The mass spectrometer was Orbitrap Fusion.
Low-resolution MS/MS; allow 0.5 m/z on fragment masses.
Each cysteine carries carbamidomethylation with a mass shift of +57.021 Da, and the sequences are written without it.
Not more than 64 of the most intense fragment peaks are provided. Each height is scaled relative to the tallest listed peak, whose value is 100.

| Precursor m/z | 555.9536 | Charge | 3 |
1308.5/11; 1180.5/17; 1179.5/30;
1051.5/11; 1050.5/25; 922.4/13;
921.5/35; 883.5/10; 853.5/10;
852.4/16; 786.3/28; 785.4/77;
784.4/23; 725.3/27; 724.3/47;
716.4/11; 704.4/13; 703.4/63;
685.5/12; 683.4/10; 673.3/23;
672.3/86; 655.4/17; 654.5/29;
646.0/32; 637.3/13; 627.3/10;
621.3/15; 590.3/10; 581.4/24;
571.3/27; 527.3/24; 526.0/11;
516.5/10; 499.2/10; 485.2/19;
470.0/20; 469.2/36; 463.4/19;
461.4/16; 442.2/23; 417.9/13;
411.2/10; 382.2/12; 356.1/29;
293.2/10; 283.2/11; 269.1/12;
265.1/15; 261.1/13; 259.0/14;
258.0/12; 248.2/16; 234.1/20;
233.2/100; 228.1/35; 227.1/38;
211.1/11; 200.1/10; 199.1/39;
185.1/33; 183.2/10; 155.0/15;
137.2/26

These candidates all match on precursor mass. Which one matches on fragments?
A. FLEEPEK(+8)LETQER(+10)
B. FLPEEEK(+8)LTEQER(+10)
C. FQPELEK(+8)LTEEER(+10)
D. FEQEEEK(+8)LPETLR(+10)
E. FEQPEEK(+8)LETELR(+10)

B, sequence FLPEEEK(+8)LTEQER(+10).

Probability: 99%
Labelled peaks: y1 = 185.1, y3 = 442.2, y4 = 571.3, y5 = 672.3, y6 = 785.4, y7 = 921.5, y7(2+) = 461.4, y8 = 1050.5, y8(2+) = 526.0, y9 = 1179.5, y9(2+) = 590.3, y10 = 1308.5, y11(2+) = 703.4, b2 = 261.1, y9-H2O(2+) = 581.4, y10-H2O(2+) = 646.0, a2 = 233.2, b4-H2O or y11(3+) = 469.2, y5+i = 673.3, y6+i = 786.3, y7+i = 922.4, y8+i = 1051.5, y9+i = 1180.5